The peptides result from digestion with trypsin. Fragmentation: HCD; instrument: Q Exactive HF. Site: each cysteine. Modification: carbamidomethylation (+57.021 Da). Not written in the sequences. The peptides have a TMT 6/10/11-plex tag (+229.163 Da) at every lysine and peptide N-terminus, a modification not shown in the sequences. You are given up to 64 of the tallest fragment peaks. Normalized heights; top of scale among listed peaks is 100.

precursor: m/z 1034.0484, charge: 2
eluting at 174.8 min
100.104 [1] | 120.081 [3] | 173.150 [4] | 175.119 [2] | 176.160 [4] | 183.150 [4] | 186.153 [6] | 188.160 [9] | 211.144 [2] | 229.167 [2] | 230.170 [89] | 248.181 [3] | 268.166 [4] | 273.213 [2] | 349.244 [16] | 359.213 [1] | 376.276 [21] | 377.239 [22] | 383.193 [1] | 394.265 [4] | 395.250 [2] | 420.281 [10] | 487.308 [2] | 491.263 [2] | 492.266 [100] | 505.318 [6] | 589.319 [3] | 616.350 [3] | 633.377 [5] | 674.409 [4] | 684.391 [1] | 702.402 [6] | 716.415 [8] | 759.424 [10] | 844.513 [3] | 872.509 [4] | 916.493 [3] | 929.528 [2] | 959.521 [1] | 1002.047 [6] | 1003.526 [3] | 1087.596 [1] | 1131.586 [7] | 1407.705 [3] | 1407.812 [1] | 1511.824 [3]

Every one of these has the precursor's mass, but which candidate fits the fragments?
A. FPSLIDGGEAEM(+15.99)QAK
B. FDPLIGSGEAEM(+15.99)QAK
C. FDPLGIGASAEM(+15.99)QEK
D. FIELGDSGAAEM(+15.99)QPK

FDPLGIGASAEM(+15.99)QEK, option C. Match counts for b and y ions: 4 for A, 7 for B, 11 for C and 2 for D.

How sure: secure, 99%
Peak identities: 120.081 [immonium F]; 183.150 [int. PL-CO]; 211.144 [int. PL]; 230.170 [cleaved tag]; 268.166 [int. PLG]; 349.244 [a1]; 376.276 [y1]; 377.239 [b1]; 383.193 [int. DPLG]; 487.308 [y2-H2O]; 492.266 [b2]; 505.318 [y2]; 589.319 [b3]; 616.350 [y3-NH3]; 633.377 [y3]; 674.409 [a4]; 684.391 [b4-H2O]; 702.402 [b4]; 716.415 [y4-CH4SO]; 759.424 [b5]; 844.513 [a6]; 872.509 [b6]; 916.493 [y6-CH4SO]; 929.528 [b7]; 1002.047 [p-CH4SO(2+)]; 1003.526 [y7-CH4SO]; 1087.596 [b9]; 1131.586 [y9-CH4SO]; 1511.824 [y13-CH4SO]